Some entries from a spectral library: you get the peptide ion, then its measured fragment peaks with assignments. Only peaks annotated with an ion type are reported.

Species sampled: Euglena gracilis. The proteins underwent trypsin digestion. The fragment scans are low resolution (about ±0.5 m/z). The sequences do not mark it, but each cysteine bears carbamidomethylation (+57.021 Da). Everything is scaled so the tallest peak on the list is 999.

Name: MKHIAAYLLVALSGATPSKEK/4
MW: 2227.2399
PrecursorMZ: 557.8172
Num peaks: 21
397.3 134 b_3
491.2 128 y_4
510.3 316 b_4
545.3 385 y_11^2
581.3 217 b_5
588.3 999 y_5
650.8 195 y_13^2
652.3 204 b_6
671.4 189 y_6-H2O
689.4 502 y_6
690.4 192 y_6 iso1
787.4 470 a_7
815.4 370 b_7
817.4 638 y_8
818.4 175 y_8 iso1
904.5 898 y_9
905.5 321 y_9 iso1
928.5 482 b_8
929.5 296 b_8 iso1
1041.6 145 b_9 or b_20^2
1088.6 122 y_11
Est. probability: 0.99

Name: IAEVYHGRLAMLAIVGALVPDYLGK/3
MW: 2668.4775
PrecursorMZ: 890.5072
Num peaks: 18
555.8 145 b_10^2
692.3 703 y_6
693.3 199 y_6 iso1
713.9 417 b_13^2
769.9 999 b_14^2
770.4 771 b_7
791.4 665 y_7
819.4 879 b_15^2
848.0 143 b_16^2
883.5 396 b_17^2
904.5 179 y_8
940.0 338 b_18^2
975.5 335 y_9
990.1 537 b_19^2
1022.5 124 b_9-NH3
1032.6 761 y_10
1131.7 210 y_11
1233.7 115 b_23^2
Est. probability: 0.90

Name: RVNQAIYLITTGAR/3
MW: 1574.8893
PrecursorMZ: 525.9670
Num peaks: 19
341.7 127 b_6^2
342.2 86 a_3
387.2 122 y_4-NH3
404.2 220 y_4
498.3 193 b_4
505.2 802 y_5
506.3 138 y_5 iso1
569.3 728 b_5
618.3 732 y_6
637.4 59 b_11^2
654.4 95 a_6
660.8 57 y_12^2
682.4 999 b_6
731.4 236 y_7
845.4 426 b_7
846.4 93 b_7 iso1
894.5 615 y_8
958.5 150 b_8
959.5 68 b_8 iso1
Est. probability: 0.99